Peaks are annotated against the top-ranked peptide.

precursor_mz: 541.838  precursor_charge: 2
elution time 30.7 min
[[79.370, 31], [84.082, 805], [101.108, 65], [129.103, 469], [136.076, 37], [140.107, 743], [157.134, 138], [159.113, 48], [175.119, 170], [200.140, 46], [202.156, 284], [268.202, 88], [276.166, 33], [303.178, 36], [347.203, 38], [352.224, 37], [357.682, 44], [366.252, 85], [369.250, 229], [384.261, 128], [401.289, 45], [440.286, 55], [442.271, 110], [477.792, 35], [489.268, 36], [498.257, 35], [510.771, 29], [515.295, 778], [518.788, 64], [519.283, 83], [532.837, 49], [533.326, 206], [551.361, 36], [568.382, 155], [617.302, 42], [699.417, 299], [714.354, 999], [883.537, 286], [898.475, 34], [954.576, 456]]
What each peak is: 175.12 = y1 +R, 276.17 = y2 +T, 347.20 = y3 +A, 515.30 = y5 +PA, 699.42 = y6 +K[+56.0262], 883.54 = y7 +K[+56.0262], 442.27 = y7^2+, 954.58 = y8 +A, 477.79 = y8^2+, 200.14 = b2 +KA, 384.26 = b3 +K[+56.0262], 568.38 = b4 +K[+56.0262], 366.25 = b3-H2O, 551.36 = b4-NH3, 101.11 = a1, 532.84 = prec-H2O^2+, 533.33 = prec-NH3^2+, 369.25 = int(K[+56.0262]K[+56.0262]), 440.29 = int(AK[+56.0262]K[+56.0262]), 84.08 = K-NH3 immonium
Candidate peptides:
  KAK[+56.0262]K[+56.0262]PAATR, probability 0.90
Molecular formula: C48H87N15O13 | Intensity explained: 55% | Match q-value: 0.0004 | Protein match: Histone H1.1 (H1-1, Q02539) | Residues: 155-163 | Stretches of unproven order: P5-A6

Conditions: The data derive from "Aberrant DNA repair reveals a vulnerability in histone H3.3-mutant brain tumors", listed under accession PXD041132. Sample source (organism): Homo sapiens. The sample: strain: U2OS; material: cells (histone gel bands from total extract). The protease used was trypsin. Run on Q Exactive HF, fragmented with HCD.